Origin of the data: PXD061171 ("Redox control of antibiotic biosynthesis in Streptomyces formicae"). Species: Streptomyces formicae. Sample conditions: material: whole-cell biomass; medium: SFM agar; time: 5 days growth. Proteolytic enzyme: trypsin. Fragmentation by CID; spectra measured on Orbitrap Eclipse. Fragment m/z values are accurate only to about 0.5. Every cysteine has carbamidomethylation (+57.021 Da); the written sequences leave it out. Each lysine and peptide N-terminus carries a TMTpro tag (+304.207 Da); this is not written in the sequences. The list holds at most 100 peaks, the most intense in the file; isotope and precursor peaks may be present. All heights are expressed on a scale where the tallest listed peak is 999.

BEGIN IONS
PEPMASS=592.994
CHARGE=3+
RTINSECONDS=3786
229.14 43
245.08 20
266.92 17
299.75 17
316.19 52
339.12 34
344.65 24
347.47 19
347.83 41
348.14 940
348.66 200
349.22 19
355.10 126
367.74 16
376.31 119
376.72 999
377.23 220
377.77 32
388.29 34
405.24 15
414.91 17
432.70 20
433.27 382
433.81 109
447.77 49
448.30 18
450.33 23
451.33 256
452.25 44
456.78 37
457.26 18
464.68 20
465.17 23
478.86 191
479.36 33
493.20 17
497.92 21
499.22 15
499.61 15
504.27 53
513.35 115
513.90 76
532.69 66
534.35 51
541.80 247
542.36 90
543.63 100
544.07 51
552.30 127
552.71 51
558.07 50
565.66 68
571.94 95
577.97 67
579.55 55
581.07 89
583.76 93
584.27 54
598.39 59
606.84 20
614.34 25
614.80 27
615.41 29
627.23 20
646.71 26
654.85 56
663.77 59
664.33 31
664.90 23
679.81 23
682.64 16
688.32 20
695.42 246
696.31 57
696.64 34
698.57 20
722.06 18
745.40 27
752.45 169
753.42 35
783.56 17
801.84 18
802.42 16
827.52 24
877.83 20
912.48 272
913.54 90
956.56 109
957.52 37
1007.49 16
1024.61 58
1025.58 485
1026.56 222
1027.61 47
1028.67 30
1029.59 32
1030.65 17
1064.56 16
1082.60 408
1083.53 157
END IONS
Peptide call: VYESELGPM[+15.9949]K - secure, 99%
Chemical formula: C67[13C]14H131N13[15N]4O24S | Theoretical neutral mass: 1775.9625 Da | Explained intensity: 59% | Cleavages seen: 6 of 9 | From protein: N-acetylneuraminate synthase (KY5_4998, A0A291QES1) | Position in protein: 285-294 | Stretches of unproven order: V1-S4
Explained peaks: 348.14 is y(3)++ | 376.31 is a(1)+ | 376.72 is y(4)++ | 433.27 is y(5)++ | 451.33 is y(1)+ | 452.25 is y(1)+ 13C | 456.78 is b(5)++ | 497.92 is y(6)++ | 513.35 is b(6)++ | 541.80 is b(7)++ or y(7)++ | 598.39 is y(2)+ | 695.42 is y(3)+ | 752.45 is y(4)+ | 753.42 is y(4)+ 13C | 912.48 is b(5)+ | 913.54 is b(5)+ 13C | 1025.58 is b(6)+ | 1026.56 is b(6)+ 13C | 1082.60 is b(7)+ | 1083.53 is b(7)+ 13C